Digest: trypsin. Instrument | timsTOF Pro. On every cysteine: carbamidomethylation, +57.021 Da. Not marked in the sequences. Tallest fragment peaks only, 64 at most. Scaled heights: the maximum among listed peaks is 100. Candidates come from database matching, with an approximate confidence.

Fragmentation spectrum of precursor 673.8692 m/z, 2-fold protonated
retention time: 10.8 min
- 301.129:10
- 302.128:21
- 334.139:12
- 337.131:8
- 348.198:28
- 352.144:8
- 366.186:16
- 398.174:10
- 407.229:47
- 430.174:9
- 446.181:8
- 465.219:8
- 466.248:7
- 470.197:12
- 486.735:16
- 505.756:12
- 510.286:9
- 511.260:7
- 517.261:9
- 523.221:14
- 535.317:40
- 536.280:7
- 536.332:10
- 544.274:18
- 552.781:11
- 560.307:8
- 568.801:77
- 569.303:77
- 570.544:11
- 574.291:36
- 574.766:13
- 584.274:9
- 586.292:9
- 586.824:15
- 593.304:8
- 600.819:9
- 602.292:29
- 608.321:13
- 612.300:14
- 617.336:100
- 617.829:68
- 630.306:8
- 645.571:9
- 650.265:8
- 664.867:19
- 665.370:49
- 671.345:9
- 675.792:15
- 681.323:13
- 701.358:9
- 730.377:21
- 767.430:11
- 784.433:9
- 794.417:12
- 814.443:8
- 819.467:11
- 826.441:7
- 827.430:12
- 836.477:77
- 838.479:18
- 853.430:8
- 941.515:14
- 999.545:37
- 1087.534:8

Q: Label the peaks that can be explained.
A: y(3) 407.23, y(4) 535.32, y(7) 836.48, y(8) 999.55, y(9)^2+ 568.80, b(3) 348.20, b(4) 511.26, b(5) 612.30, b(10)^2+ 600.82, y(10)-H2O^2+ 608.32, b(6)-H2O 681.32, b(7)-H2O 794.42, b(9)-H2O^2+ 510.29, p-H2O^2+ 664.87, int(YTS) 352.14, int(PHY) 398.17, y(9)^2+ isotope 569.30

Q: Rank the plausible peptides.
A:
1) IPHYTSLKPYK	0.99

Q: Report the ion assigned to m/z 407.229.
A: The ion at m/z 407.229 is y(3), corresponding to the last 3 residues (PYK), charge 1+.

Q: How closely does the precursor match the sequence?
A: Calculation gives m/z 673.8770, hence an error of -11.6 ppm.

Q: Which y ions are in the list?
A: y3, y4, y7, y8 and y9.

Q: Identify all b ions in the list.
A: b3, b4, b5 and b10.